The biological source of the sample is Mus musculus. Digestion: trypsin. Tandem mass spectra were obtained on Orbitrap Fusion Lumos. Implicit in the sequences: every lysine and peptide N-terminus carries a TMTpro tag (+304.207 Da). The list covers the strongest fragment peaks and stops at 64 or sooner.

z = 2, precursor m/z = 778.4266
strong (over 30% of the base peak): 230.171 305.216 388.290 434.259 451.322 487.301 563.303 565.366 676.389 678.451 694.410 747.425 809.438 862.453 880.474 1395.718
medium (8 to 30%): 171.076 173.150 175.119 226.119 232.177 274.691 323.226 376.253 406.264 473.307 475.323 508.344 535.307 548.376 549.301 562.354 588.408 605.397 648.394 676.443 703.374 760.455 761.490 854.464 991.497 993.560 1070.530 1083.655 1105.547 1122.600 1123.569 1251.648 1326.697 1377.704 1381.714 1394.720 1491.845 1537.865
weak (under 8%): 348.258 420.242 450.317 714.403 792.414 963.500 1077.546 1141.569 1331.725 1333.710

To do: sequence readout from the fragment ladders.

Precursor m/z 778.4266, charge 2+, neutral mass 1554.839 Da.

The y series goes from the C-terminus, and its starting value is water plus a proton (19.018):
y1 451.322: +432.304 = K(+304.21)
y2 565.366: +114.044 = N
y3 694.410: +129.044 = E
y4 809.438: +115.028 = D
y5 880.474: +71.036 = A
y6 993.560: +113.086 = L/I
y7 1122.600: +129.040 = E
From the last y ion to the whole peptide (MH+): 433.25 = E with the terminal +304.21

b ladder from the N-terminus, baseline proton = 1.007:
b1 434.259: +433.252 = E with the terminal +304.21
b2 563.303: +129.044 = E
b3 676.389: +113.086 = L/I
b4 747.425: +71.036 = A
b5 862.453: +115.028 = D
b6 991.497: +129.044 = E
b7 1105.547: +114.050 = N
Final b -> MH+ less water: 432.29 = K(+304.21)

The assignment is EELADENK, and calculation gives its mass as 1554.839 Da. These steps cannot tell L from I.

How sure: 99%
Labelled peaks: y1 (451.322), y2 (565.366), cleaved tag (305.216), b5 (862.453), b2 (563.303), b3 (676.389), b4 (747.425), b1 (434.259), y3 (694.410), y5 (880.474), y4 (809.438), b6 (991.497), b7 (1105.547), a2 (535.307), a1 (406.264), y6 (993.560), a3 (648.394), y7 (1122.600), a7 (1077.546), a6 (963.500), y4-NH3 (792.414)